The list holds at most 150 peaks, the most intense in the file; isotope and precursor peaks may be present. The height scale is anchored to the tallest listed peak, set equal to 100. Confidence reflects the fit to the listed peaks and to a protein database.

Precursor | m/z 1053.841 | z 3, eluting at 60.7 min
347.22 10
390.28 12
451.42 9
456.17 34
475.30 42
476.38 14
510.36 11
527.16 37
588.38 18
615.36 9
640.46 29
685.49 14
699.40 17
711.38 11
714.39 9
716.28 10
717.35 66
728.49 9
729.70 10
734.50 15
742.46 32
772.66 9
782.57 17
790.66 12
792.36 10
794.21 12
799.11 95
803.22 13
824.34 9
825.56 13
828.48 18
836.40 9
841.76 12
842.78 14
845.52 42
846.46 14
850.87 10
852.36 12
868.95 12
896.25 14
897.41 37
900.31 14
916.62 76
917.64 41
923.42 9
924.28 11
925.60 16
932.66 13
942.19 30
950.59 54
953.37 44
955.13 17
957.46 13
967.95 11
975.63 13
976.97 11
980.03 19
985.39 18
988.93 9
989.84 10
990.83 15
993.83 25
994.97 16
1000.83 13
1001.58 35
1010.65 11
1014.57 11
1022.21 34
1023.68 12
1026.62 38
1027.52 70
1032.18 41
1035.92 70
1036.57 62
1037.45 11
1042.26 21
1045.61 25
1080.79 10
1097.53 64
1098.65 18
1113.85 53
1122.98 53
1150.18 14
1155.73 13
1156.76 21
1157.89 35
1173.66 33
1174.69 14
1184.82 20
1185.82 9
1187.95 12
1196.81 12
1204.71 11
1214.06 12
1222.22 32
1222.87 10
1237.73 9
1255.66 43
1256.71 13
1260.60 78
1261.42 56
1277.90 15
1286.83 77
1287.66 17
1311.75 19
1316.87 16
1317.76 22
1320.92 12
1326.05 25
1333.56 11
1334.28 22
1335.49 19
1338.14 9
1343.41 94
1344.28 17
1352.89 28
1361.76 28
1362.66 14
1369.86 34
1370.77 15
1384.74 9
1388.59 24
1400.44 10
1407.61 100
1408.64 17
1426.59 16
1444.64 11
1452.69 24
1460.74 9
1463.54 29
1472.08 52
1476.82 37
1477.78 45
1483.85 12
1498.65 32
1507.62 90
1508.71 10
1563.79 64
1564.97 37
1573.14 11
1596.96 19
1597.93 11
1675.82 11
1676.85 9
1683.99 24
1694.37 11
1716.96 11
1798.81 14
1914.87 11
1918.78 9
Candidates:
- (+57.02)-AQQAAIKEEASANNLSDTSQEAQEIQEAK 0.60
Observed mass: 3158.501 Da
What each peak is: 347.22 = y3; 475.30 = y4; 588.38 = y5; 717.35 = y6; 845.52 = y7; 916.62 = y8; 1045.61 = y9; 1173.66 = y10; 1260.60 = y11; 1361.76 = y12; 1476.82 = y13; 1563.79 = y14; 782.57 = y14++; 953.37 = y17++; 1032.18 = y19++; 1196.81 = y22++; 1352.89 = y25++; 1452.69 = y27++; 456.17 = b4; 527.16 = b5; 640.46 = b6; 897.41 = b8; 1026.62 = b9; 1097.53 = b10; 1255.66 = b12; 685.49 = b13++; 742.46 = b14++; 799.11 = b15++; 1798.81 = b17; 950.59 = b18++; 1157.89 = b22++; 1222.22 = b23++; 1286.83 = b24++; 1343.41 = b25++; 1407.61 = b26++; 1472.08 = b27++; 1507.62 = b28++; 699.40 = y6-H2O; 828.48 = y7-NH3; 1334.28 = b25-H2O++; 476.38 = y4 iso1; 846.46 = y7 iso1; 917.64 = y8 iso1; 1098.65 = b10 iso1; 1174.69 = y10 iso1; 1256.71 = b12 iso1; 1261.42 = y11 iso1; 1362.66 = y12 iso1; 1564.97 = y14 iso1

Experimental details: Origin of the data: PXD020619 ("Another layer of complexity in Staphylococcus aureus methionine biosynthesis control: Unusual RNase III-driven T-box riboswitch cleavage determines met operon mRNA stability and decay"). The sample is from Staphylococcus aureus subsp. aureus str. Newman. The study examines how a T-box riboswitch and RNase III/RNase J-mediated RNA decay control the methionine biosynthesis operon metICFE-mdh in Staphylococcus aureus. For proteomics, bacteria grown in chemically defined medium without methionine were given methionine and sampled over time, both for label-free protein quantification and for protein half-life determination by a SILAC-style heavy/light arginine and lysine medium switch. Sample conditions: strain: Newman; material: cells; medium: chemically defined medium without methionine; treatment: methionine addition after methionine deprivation; dose: 10 mM methionine; time: 240 min after methionine addition; method: Orbitrap Elite, label-free. The protein sample was treated with trypsin for digestion. Fragmented by CID. MS2 resolution: low (0.5 m/z tolerance).